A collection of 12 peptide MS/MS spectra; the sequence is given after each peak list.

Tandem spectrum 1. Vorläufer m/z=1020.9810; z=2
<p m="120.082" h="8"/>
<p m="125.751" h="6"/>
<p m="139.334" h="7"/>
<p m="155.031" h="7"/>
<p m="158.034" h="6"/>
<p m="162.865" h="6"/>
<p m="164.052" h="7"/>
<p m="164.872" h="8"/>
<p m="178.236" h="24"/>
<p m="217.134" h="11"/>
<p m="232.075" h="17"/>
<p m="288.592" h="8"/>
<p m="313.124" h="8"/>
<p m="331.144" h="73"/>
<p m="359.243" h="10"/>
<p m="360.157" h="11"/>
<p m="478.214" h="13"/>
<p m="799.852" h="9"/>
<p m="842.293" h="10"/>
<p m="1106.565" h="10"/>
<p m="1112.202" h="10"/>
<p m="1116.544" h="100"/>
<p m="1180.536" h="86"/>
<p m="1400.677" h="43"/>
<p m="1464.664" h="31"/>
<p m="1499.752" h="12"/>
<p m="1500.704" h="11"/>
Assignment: C(cam)AVFVGNLPFAM(ox)EDDALR, probability 90%
Modified residues: carbamidomethylation on C1 and oxidation on M12
Formula: C89H137N23O28S2
Calculated monoisotopic mass: 2039.9445 Da
Taxon: Trichoplusia ni
Ion assignments:
<p m="120.082" h="8"/> [F immonium]
<p m="125.751" h="6"/> [n/a]
<p m="139.334" h="7"/> [n/a]
<p m="155.031" h="7"/> [n/a]
<p m="158.034" h="6"/> [n/a]
<p m="162.865" h="6"/> [n/a]
<p m="164.052" h="7"/> [n/a]
<p m="164.872" h="8"/> [n/a]
<p m="178.236" h="24"/> [n/a]
<p m="217.134" h="11"/> [n/a]
<p m="232.075" h="17"/> [b2]
<p m="288.592" h="8"/> [n/a]
<p m="313.124" h="8"/> [n/a]
<p m="331.144" h="73"/> [b3]
<p m="359.243" h="10"/> [y3]
<p m="360.157" h="11"/> [n/a]
<p m="478.214" h="13"/> [b4]
<p m="799.852" h="9"/> [n/a]
<p m="842.293" h="10"/> [n/a]
<p m="1106.565" h="10"/> [n/a]
<p m="1112.202" h="10"/> [n/a]
<p m="1116.544" h="100"/> [n/a]
<p m="1180.536" h="86"/> [y10]
<p m="1400.677" h="43"/> [y13-CH4SO]
<p m="1464.664" h="31"/> [y13]
<p m="1499.752" h="12"/> [y14-CH4SO]
<p m="1500.704" h="11"/> [n/a]

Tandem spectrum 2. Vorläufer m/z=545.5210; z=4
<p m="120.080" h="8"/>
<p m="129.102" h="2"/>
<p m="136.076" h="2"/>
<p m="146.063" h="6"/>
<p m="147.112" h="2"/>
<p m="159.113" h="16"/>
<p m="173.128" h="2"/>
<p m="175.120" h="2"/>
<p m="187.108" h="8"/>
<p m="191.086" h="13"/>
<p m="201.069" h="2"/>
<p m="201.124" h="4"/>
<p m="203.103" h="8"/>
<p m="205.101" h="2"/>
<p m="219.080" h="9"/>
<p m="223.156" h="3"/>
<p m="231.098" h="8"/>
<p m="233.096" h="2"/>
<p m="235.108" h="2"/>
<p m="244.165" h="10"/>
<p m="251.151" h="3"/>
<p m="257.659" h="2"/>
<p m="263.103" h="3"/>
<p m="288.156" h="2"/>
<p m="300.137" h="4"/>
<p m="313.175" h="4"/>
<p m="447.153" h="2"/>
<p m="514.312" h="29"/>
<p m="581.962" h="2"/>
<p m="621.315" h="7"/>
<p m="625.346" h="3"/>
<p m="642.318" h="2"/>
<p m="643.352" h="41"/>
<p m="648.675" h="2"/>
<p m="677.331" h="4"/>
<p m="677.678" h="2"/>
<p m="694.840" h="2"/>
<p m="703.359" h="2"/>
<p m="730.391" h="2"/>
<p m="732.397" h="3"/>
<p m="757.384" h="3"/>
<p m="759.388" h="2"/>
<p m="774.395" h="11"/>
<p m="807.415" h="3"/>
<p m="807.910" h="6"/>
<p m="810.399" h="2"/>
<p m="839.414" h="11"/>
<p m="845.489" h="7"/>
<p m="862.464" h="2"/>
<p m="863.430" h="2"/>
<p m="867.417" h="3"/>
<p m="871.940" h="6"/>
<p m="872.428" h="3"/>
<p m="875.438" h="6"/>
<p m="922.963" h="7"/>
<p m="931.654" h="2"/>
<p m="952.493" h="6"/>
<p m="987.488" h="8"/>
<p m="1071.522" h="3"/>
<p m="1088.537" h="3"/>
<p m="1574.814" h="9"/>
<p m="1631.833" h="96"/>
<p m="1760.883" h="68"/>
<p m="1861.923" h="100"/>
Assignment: MSVTEGGIRFPETMEGGRPK, probability 99%
Modified residues: none
Formula: C92H151N27O30S2
Calculated monoisotopic mass: 2178.0562 Da
Ion assignments:
<p m="120.080" h="8"/> [F immonium]
<p m="129.102" h="2"/> [y1-H2O]
<p m="136.076" h="2"/> [n/a]
<p m="146.063" h="6"/> [n/a]
<p m="147.112" h="2"/> [y1]
<p m="159.113" h="16"/> [internal-SV-CO]
<p m="173.128" h="2"/> [internal-VT-CO]
<p m="175.120" h="2"/> [n/a]
<p m="187.108" h="8"/> [internal-SV]
<p m="191.086" h="13"/> [a2]
<p m="201.069" h="2"/> [b2-H2O]
<p m="201.124" h="4"/> [internal-VT]
<p m="203.103" h="8"/> [internal-TE-CO]
<p m="205.101" h="2"/> [internal-TM-CO]
<p m="219.080" h="9"/> [b2]
<p m="223.156" h="3"/> [n/a]
<p m="231.098" h="8"/> [internal-TE]
<p m="233.096" h="2"/> [internal-TM]
<p m="235.108" h="2"/> [n/a]
<p m="244.165" h="10"/> [y2]
<p m="251.151" h="3"/> [n/a]
<p m="257.659" h="2"/> [y5++]
<p m="263.103" h="3"/> [n/a]
<p m="288.156" h="2"/> [internal-SVT]
<p m="300.137" h="4"/> [b3-H2O]
<p m="313.175" h="4"/> [y6-H2O++]
<p m="447.153" h="2"/> [n/a]
<p m="514.312" h="29"/> [y5]
<p m="581.962" h="2"/> [n/a]
<p m="621.315" h="7"/> [y17+++]
<p m="625.346" h="3"/> [y6-H2O]
<p m="642.318" h="2"/> [n/a]
<p m="643.352" h="41"/> [y6]
<p m="648.675" h="2"/> [n/a]
<p m="677.331" h="4"/> [n/a]
<p m="677.678" h="2"/> [n/a]
<p m="694.840" h="2"/> [n/a]
<p m="703.359" h="2"/> [n/a]
<p m="730.391" h="2"/> [n/a]
<p m="732.397" h="3"/> [n/a]
<p m="757.384" h="3"/> [n/a]
<p m="759.388" h="2"/> [y13++]
<p m="774.395" h="11"/> [y7]
<p m="807.415" h="3"/> [y15-H2O++]
<p m="807.910" h="6"/> [y15-NH3++]
<p m="810.399" h="2"/> [n/a]
<p m="839.414" h="11"/> [n/a]
<p m="845.489" h="7"/> [n/a]
<p m="862.464" h="2"/> [n/a]
<p m="863.430" h="2"/> [n/a]
<p m="867.417" h="3"/> [n/a]
<p m="871.940" h="6"/> [y16-H2O++]
<p m="872.428" h="3"/> [y16-NH3++]
<p m="875.438" h="6"/> [y8]
<p m="922.963" h="7"/> [y17-NH3++]
<p m="931.654" h="2"/> [n/a]
<p m="952.493" h="6"/> [n/a]
<p m="987.488" h="8"/> [n/a]
<p m="1071.522" h="3"/> [n/a]
<p m="1088.537" h="3"/> [n/a]
<p m="1574.814" h="9"/> [y14]
<p m="1631.833" h="96"/> [y15]
<p m="1760.883" h="68"/> [y16]
<p m="1861.923" h="100"/> [y17]

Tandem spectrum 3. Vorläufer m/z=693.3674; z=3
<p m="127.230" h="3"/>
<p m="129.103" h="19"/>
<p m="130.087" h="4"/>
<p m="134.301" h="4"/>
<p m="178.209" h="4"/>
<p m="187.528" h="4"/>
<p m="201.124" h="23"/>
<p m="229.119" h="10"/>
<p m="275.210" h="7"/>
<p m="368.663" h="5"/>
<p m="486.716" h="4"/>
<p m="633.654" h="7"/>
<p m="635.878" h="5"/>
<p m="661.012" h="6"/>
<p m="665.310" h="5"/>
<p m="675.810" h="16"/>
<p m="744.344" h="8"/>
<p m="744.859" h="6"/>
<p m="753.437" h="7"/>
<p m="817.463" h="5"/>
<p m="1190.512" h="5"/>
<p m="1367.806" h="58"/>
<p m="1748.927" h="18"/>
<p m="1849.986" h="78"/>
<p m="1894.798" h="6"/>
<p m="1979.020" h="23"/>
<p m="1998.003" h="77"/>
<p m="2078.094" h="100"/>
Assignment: VETDEHPRPQTTIEGLKK, probability 90%
Modified residues: none
Formula: C89H148N26O31
Calculated monoisotopic mass: 2077.0804 Da
Taxon: Trichoplusia ni
Ion assignments:
<p m="127.230" h="3"/> [n/a]
<p m="129.103" h="19"/> [y1-H2O]
<p m="130.087" h="4"/> [y1-NH3]
<p m="134.301" h="4"/> [n/a]
<p m="178.209" h="4"/> [n/a]
<p m="187.528" h="4"/> [n/a]
<p m="201.124" h="23"/> [a2]
<p m="229.119" h="10"/> [b2]
<p m="275.210" h="7"/> [y2]
<p m="368.663" h="5"/> [n/a]
<p m="486.716" h="4"/> [n/a]
<p m="633.654" h="7"/> [n/a]
<p m="635.878" h="5"/> [y11++]
<p m="661.012" h="6"/> [n/a]
<p m="665.310" h="5"/> [n/a]
<p m="675.810" h="16"/> [n/a]
<p m="744.344" h="8"/> [n/a]
<p m="744.859" h="6"/> [n/a]
<p m="753.437" h="7"/> [n/a]
<p m="817.463" h="5"/> [y14++]
<p m="1190.512" h="5"/> [n/a]
<p m="1367.806" h="58"/> [y12]
<p m="1748.927" h="18"/> [y15]
<p m="1849.986" h="78"/> [y16]
<p m="1894.798" h="6"/> [n/a]
<p m="1979.020" h="23"/> [y17]
<p m="1998.003" h="77"/> [n/a]
<p m="2078.094" h="100"/> [precursor]

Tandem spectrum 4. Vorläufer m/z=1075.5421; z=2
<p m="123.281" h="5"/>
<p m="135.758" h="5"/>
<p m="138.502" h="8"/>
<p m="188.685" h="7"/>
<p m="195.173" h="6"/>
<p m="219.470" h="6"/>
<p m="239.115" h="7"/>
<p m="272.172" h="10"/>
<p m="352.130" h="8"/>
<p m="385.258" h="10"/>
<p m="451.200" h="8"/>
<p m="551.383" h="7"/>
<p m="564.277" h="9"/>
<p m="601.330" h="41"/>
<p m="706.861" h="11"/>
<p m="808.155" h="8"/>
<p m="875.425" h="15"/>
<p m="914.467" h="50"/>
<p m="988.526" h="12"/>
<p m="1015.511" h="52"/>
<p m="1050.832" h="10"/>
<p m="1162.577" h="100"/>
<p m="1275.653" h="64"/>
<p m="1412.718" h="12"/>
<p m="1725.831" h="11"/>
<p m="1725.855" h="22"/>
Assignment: (pyro)-QISLPDTHIFTPTDSEIPR, probability 99%
Modified residues: cyclisation to pyroglutamate on the N-terminus
Formula: C96H148N24O32
Calculated monoisotopic mass: 2149.0691 Da
Taxon: Trichoplusia ni
Ion assignments:
<p m="123.281" h="5"/> [n/a]
<p m="135.758" h="5"/> [n/a]
<p m="138.502" h="8"/> [n/a]
<p m="188.685" h="7"/> [n/a]
<p m="195.173" h="6"/> [n/a]
<p m="219.470" h="6"/> [n/a]
<p m="239.115" h="7"/> [internal-TH]
<p m="272.172" h="10"/> [y2]
<p m="352.130" h="8"/> [n/a]
<p m="385.258" h="10"/> [y3]
<p m="451.200" h="8"/> [n/a]
<p m="551.383" h="7"/> [n/a]
<p m="564.277" h="9"/> [internal-PDTHI]
<p m="601.330" h="41"/> [y5]
<p m="706.861" h="11"/> [y12++]
<p m="808.155" h="8"/> [n/a]
<p m="875.425" h="15"/> [b8]
<p m="914.467" h="50"/> [y8]
<p m="988.526" h="12"/> [b9]
<p m="1015.511" h="52"/> [y9]
<p m="1050.832" h="10"/> [n/a]
<p m="1162.577" h="100"/> [y10]
<p m="1275.653" h="64"/> [y11]
<p m="1412.718" h="12"/> [y12]
<p m="1725.831" h="11"/> [n/a]
<p m="1725.855" h="22"/> [y15]

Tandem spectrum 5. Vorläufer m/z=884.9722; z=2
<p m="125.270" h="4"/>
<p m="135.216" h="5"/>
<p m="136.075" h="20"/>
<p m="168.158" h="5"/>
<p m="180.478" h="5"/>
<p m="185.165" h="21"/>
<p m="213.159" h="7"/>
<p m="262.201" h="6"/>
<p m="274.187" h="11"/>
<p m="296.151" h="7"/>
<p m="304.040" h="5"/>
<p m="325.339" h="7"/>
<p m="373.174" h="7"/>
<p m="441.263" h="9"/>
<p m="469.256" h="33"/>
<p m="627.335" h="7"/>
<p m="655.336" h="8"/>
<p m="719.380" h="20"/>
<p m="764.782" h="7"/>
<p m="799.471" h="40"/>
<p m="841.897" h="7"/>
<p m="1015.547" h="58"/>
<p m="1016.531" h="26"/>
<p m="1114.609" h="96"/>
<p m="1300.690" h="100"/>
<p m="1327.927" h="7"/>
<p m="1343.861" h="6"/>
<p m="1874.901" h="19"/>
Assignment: AFIHWVSEPVTVEVR, probability 90%
Modified residues: none
Formula: C83H125N21O22
Calculated monoisotopic mass: 1767.9308 Da
Taxon: Trichoplusia ni
Ion assignments:
<p m="125.270" h="4"/> [n/a]
<p m="135.216" h="5"/> [n/a]
<p m="136.075" h="20"/> [n/a]
<p m="168.158" h="5"/> [n/a]
<p m="180.478" h="5"/> [n/a]
<p m="185.165" h="21"/> [n/a]
<p m="213.159" h="7"/> [n/a]
<p m="262.201" h="6"/> [n/a]
<p m="274.187" h="11"/> [y2]
<p m="296.151" h="7"/> [n/a]
<p m="304.040" h="5"/> [n/a]
<p m="325.339" h="7"/> [n/a]
<p m="373.174" h="7"/> [n/a]
<p m="441.263" h="9"/> [a4]
<p m="469.256" h="33"/> [b4]
<p m="627.335" h="7"/> [n/a]
<p m="655.336" h="8"/> [b5]
<p m="719.380" h="20"/> [y12++]
<p m="764.782" h="7"/> [n/a]
<p m="799.471" h="40"/> [y7]
<p m="841.897" h="7"/> [n/a]
<p m="1015.547" h="58"/> [y9]
<p m="1016.531" h="26"/> [n/a]
<p m="1114.609" h="96"/> [y10]
<p m="1300.690" h="100"/> [y11]
<p m="1327.927" h="7"/> [n/a]
<p m="1343.861" h="6"/> [n/a]
<p m="1874.901" h="19"/> [n/a]

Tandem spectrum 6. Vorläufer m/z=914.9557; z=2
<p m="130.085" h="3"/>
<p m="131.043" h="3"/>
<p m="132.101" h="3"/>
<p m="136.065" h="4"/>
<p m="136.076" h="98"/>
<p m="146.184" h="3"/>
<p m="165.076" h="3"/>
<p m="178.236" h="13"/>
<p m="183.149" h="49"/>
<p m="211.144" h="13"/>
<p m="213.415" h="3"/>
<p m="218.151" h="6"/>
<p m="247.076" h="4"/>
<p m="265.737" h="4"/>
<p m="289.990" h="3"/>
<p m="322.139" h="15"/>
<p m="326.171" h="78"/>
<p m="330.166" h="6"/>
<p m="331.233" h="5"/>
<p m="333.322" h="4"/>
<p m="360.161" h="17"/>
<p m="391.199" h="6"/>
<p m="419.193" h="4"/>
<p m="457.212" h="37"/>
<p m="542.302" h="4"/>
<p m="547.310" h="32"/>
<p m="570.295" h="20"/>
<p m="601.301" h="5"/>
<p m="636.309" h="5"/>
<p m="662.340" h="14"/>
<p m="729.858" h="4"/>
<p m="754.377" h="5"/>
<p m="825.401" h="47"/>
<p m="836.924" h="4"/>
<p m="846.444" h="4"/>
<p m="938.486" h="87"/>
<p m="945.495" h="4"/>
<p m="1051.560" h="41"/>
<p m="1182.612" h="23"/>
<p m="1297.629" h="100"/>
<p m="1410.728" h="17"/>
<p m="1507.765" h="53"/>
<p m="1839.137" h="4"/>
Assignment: TGYPIDMILYDSELAK, probability 99%
Modified residues: none
Formula: C83H129N17O27S
Calculated monoisotopic mass: 1827.8965 Da
Taxon: Trichoplusia ni
Ion assignments:
<p m="130.085" h="3"/> [y1-NH3]
<p m="131.043" h="3"/> [n/a]
<p m="132.101" h="3"/> [n/a]
<p m="136.065" h="4"/> [n/a]
<p m="136.076" h="98"/> [Y immonium]
<p m="146.184" h="3"/> [n/a]
<p m="165.076" h="3"/> [n/a]
<p m="178.236" h="13"/> [n/a]
<p m="183.149" h="49"/> [internal-PI-CO]
<p m="211.144" h="13"/> [internal-PI]
<p m="213.415" h="3"/> [n/a]
<p m="218.151" h="6"/> [y2]
<p m="247.076" h="4"/> [internal-DM]
<p m="265.737" h="4"/> [n/a]
<p m="289.990" h="3"/> [n/a]
<p m="322.139" h="15"/> [b3]
<p m="326.171" h="78"/> [internal-PID]
<p m="330.166" h="6"/> [internal-SEL]
<p m="331.233" h="5"/> [y3]
<p m="333.322" h="4"/> [n/a]
<p m="360.161" h="17"/> [internal-IDM]
<p m="391.199" h="6"/> [a4]
<p m="419.193" h="4"/> [b4]
<p m="457.212" h="37"/> [internal-PIDM]
<p m="542.302" h="4"/> [n/a]
<p m="547.310" h="32"/> [y5]
<p m="570.295" h="20"/> [internal-PIDMI]
<p m="601.301" h="5"/> [n/a]
<p m="636.309" h="5"/> [n/a]
<p m="662.340" h="14"/> [y6]
<p m="729.858" h="4"/> [n/a]
<p m="754.377" h="5"/> [y13++]
<p m="825.401" h="47"/> [y7]
<p m="836.924" h="4"/> [n/a]
<p m="846.444" h="4"/> [n/a]
<p m="938.486" h="87"/> [y8]
<p m="945.495" h="4"/> [n/a]
<p m="1051.560" h="41"/> [y9]
<p m="1182.612" h="23"/> [y10]
<p m="1297.629" h="100"/> [y11]
<p m="1410.728" h="17"/> [y12]
<p m="1507.765" h="53"/> [y13]
<p m="1839.137" h="4"/> [n/a]

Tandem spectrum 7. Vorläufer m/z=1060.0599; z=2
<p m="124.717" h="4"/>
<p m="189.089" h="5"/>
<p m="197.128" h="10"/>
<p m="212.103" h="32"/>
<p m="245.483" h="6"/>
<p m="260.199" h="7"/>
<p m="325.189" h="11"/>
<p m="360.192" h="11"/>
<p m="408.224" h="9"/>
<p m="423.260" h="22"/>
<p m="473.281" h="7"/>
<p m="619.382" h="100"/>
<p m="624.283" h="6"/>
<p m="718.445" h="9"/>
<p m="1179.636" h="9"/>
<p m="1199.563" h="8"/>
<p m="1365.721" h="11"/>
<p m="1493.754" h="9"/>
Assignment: TSLPNIENATSC(cam)LVPVYIK, probability 90%
Modified residues: carbamidomethylation on C12
Formula: C94H155N23O30S
Calculated monoisotopic mass: 2118.1031 Da
Taxon: Trichoplusia ni
Ion assignments:
<p m="124.717" h="4"/> [n/a]
<p m="189.089" h="5"/> [b2]
<p m="197.128" h="10"/> [internal-VP]
<p m="212.103" h="32"/> [internal-PN]
<p m="245.483" h="6"/> [n/a]
<p m="260.199" h="7"/> [y2]
<p m="325.189" h="11"/> [internal-LPN]
<p m="360.192" h="11"/> [internal-PVY]
<p m="408.224" h="9"/> [n/a]
<p m="423.260" h="22"/> [y3]
<p m="473.281" h="7"/> [n/a]
<p m="619.382" h="100"/> [y5]
<p m="624.283" h="6"/> [n/a]
<p m="718.445" h="9"/> [y6]
<p m="1179.636" h="9"/> [y10]
<p m="1199.563" h="8"/> [n/a]
<p m="1365.721" h="11"/> [n/a]
<p m="1493.754" h="9"/> [y13]

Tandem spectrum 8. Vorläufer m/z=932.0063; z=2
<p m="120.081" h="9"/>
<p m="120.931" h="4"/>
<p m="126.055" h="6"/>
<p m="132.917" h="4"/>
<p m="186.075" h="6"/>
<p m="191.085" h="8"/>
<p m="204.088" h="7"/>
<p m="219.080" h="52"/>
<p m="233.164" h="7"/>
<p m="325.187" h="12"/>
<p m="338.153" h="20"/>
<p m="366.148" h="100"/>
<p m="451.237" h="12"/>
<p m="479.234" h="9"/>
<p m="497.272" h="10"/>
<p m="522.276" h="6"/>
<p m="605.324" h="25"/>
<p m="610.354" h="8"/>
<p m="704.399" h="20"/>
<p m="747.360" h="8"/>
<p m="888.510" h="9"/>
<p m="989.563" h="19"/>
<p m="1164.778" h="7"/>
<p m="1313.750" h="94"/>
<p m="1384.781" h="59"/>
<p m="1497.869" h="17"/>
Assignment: M(ox)AFIAPNITAIVGASTAAK, probability 90%
Modified residues: oxidation on M1
Formula: C83H139N21O25S
Calculated monoisotopic mass: 1861.9972 Da
Ion assignments:
<p m="120.081" h="9"/> [F immonium]
<p m="120.931" h="4"/> [n/a]
<p m="126.055" h="6"/> [n/a]
<p m="132.917" h="4"/> [n/a]
<p m="186.075" h="6"/> [n/a]
<p m="191.085" h="8"/> [a2]
<p m="204.088" h="7"/> [n/a]
<p m="219.080" h="52"/> [b2]
<p m="233.164" h="7"/> [n/a]
<p m="325.187" h="12"/> [internal-PNI]
<p m="338.153" h="20"/> [a3]
<p m="366.148" h="100"/> [b3]
<p m="451.237" h="12"/> [a4]
<p m="479.234" h="9"/> [b4]
<p m="497.272" h="10"/> [internal-PNITA]
<p m="522.276" h="6"/> [n/a]
<p m="605.324" h="25"/> [y7]
<p m="610.354" h="8"/> [internal-PNITAI]
<p m="704.399" h="20"/> [y8]
<p m="747.360" h="8"/> [n/a]
<p m="888.510" h="9"/> [y10]
<p m="989.563" h="19"/> [y11]
<p m="1164.778" h="7"/> [n/a]
<p m="1313.750" h="94"/> [y14]
<p m="1384.781" h="59"/> [y15]
<p m="1497.869" h="17"/> [y16]

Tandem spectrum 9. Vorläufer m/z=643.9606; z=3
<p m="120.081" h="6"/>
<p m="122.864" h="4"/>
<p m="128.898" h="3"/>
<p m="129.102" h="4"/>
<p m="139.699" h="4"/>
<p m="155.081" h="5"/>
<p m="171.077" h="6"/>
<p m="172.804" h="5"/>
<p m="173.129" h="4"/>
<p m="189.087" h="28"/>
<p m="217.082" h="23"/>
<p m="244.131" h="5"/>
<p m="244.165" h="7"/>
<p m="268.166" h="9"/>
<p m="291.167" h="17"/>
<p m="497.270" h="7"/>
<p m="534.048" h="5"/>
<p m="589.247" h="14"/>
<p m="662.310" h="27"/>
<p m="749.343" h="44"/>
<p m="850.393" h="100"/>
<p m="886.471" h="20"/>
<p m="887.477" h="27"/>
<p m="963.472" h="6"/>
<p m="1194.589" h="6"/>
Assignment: SESGVEFSSGITSNQESGK, probability 90%
Modified residues: none
Formula: C78H124N22O35
Calculated monoisotopic mass: 1928.8599 Da
Taxon: Trichoplusia ni
Ion assignments:
<p m="120.081" h="6"/> [F immonium]
<p m="122.864" h="4"/> [n/a]
<p m="128.898" h="3"/> [n/a]
<p m="129.102" h="4"/> [y1-H2O]
<p m="139.699" h="4"/> [n/a]
<p m="155.081" h="5"/> [n/a]
<p m="171.077" h="6"/> [n/a]
<p m="172.804" h="5"/> [n/a]
<p m="173.129" h="4"/> [n/a]
<p m="189.087" h="28"/> [a2]
<p m="217.082" h="23"/> [b2]
<p m="244.131" h="5"/> [internal-SGV]
<p m="244.165" h="7"/> [n/a]
<p m="268.166" h="9"/> [n/a]
<p m="291.167" h="17"/> [y3]
<p m="497.270" h="7"/> [n/a]
<p m="534.048" h="5"/> [n/a]
<p m="589.247" h="14"/> [b6]
<p m="662.310" h="27"/> [y6]
<p m="749.343" h="44"/> [y7]
<p m="850.393" h="100"/> [y8]
<p m="886.471" h="20"/> [n/a]
<p m="887.477" h="27"/> [n/a]
<p m="963.472" h="6"/> [y9]
<p m="1194.589" h="6"/> [n/a]

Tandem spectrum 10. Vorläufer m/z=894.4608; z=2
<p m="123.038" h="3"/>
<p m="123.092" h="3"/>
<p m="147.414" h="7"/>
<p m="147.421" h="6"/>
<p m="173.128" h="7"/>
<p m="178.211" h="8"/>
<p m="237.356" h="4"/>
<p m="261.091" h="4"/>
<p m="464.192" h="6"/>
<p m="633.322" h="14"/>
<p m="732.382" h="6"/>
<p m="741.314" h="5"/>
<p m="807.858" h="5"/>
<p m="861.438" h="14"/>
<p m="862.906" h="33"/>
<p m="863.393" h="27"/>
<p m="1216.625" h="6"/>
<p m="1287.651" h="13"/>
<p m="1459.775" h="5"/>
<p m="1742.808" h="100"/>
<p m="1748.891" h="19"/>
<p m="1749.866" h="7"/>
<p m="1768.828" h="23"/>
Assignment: SLQTAANQLEVAENTAK, probability 90%
Modified residues: none
Formula: C74H126N22O29
Calculated monoisotopic mass: 1786.9061 Da
Taxon: Trichoplusia ni
Ion assignments:
<p m="123.038" h="3"/> [n/a]
<p m="123.092" h="3"/> [n/a]
<p m="147.414" h="7"/> [n/a]
<p m="147.421" h="6"/> [n/a]
<p m="173.128" h="7"/> [a2]
<p m="178.211" h="8"/> [n/a]
<p m="237.356" h="4"/> [n/a]
<p m="261.091" h="4"/> [n/a]
<p m="464.192" h="6"/> [n/a]
<p m="633.322" h="14"/> [y6]
<p m="732.382" h="6"/> [y7]
<p m="741.314" h="5"/> [n/a]
<p m="807.858" h="5"/> [n/a]
<p m="861.438" h="14"/> [y8]
<p m="862.906" h="33"/> [n/a]
<p m="863.393" h="27"/> [n/a]
<p m="1216.625" h="6"/> [y11]
<p m="1287.651" h="13"/> [y12]
<p m="1459.775" h="5"/> [n/a]
<p m="1742.808" h="100"/> [n/a]
<p m="1748.891" h="19"/> [n/a]
<p m="1749.866" h="7"/> [n/a]
<p m="1768.828" h="23"/> [n/a]

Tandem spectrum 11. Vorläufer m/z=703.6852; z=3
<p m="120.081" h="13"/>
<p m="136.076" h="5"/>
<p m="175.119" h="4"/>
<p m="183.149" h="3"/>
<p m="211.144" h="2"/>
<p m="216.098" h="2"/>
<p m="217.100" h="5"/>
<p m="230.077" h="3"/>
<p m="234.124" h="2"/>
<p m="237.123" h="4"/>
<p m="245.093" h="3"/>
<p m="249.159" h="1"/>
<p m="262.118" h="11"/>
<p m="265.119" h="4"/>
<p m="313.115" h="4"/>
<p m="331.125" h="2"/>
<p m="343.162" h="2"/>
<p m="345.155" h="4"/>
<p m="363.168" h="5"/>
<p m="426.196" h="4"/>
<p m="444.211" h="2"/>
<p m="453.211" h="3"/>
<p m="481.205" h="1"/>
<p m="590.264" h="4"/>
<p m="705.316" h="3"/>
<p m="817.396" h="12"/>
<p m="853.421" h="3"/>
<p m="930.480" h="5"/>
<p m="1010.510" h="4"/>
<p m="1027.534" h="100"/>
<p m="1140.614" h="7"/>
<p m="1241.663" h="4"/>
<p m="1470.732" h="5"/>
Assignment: FNTYLNDTLPIINHYDR, probability 99%
Modified residues: none
Formula: C96H141N25O29
Calculated monoisotopic mass: 2108.0327 Da
Taxon: Trichoplusia ni
Ion assignments:
<p m="120.081" h="13"/> [F immonium]
<p m="136.076" h="5"/> [Y immonium]
<p m="175.119" h="4"/> [y1]
<p m="183.149" h="3"/> [internal-LP-CO]
<p m="211.144" h="2"/> [internal-LP]
<p m="216.098" h="2"/> [internal-NT]
<p m="217.100" h="5"/> [n/a]
<p m="230.077" h="3"/> [internal-ND]
<p m="234.124" h="2"/> [a2]
<p m="237.123" h="4"/> [internal-TY-CO]
<p m="245.093" h="3"/> [b2-NH3]
<p m="249.159" h="1"/> [n/a]
<p m="262.118" h="11"/> [b2]
<p m="265.119" h="4"/> [internal-TY]
<p m="313.115" h="4"/> [internal-NDT-H2O]
<p m="331.125" h="2"/> [internal-NDT]
<p m="343.162" h="2"/> [internal-LND]
<p m="345.155" h="4"/> [b3-H2O]
<p m="363.168" h="5"/> [b3]
<p m="426.196" h="4"/> [n/a]
<p m="444.211" h="2"/> [internal-LNDT]
<p m="453.211" h="3"/> [y3]
<p m="481.205" h="1"/> [n/a]
<p m="590.264" h="4"/> [y4]
<p m="705.316" h="3"/> [n/a]
<p m="817.396" h="12"/> [y6]
<p m="853.421" h="3"/> [n/a]
<p m="930.480" h="5"/> [y7]
<p m="1010.510" h="4"/> [y8-NH3]
<p m="1027.534" h="100"/> [y8]
<p m="1140.614" h="7"/> [y9]
<p m="1241.663" h="4"/> [y10]
<p m="1470.732" h="5"/> [y12]

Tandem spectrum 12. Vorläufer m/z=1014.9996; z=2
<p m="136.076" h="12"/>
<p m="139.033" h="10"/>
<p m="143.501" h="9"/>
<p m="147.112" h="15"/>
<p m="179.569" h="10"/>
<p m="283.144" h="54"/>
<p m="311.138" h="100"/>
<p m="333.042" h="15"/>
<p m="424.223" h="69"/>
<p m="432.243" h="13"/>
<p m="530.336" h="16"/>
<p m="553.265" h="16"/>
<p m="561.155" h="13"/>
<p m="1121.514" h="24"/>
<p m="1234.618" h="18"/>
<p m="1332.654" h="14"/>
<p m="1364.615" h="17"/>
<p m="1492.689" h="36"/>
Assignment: YFLIEELTDSC(cam)QQALAK, probability 90%
Modified residues: carbamidomethylation on C11
Formula: C90H141N21O30S
Calculated monoisotopic mass: 2027.9874 Da
Taxon: Trichoplusia ni
Ion assignments:
<p m="136.076" h="12"/> [Y immonium]
<p m="139.033" h="10"/> [n/a]
<p m="143.501" h="9"/> [n/a]
<p m="147.112" h="15"/> [y1]
<p m="179.569" h="10"/> [n/a]
<p m="283.144" h="54"/> [a2]
<p m="311.138" h="100"/> [b2]
<p m="333.042" h="15"/> [n/a]
<p m="424.223" h="69"/> [b3]
<p m="432.243" h="13"/> [n/a]
<p m="530.336" h="16"/> [y5]
<p m="553.265" h="16"/> [n/a]
<p m="561.155" h="13"/> [n/a]
<p m="1121.514" h="24"/> [y10]
<p m="1234.618" h="18"/> [y11]
<p m="1332.654" h="14"/> [n/a]
<p m="1364.615" h="17"/> [n/a]
<p m="1492.689" h="36"/> [y13]

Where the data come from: Species in the dataset: Spodoptera frugiperda and Trichoplusia ni. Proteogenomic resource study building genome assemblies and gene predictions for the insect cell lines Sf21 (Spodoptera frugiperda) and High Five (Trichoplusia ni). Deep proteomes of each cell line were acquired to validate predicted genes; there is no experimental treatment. Proteins were cut into peptides with trypsin. Multiply charged fragments may be listed at their singly charged m/z, since the data were charge-deconvoluted.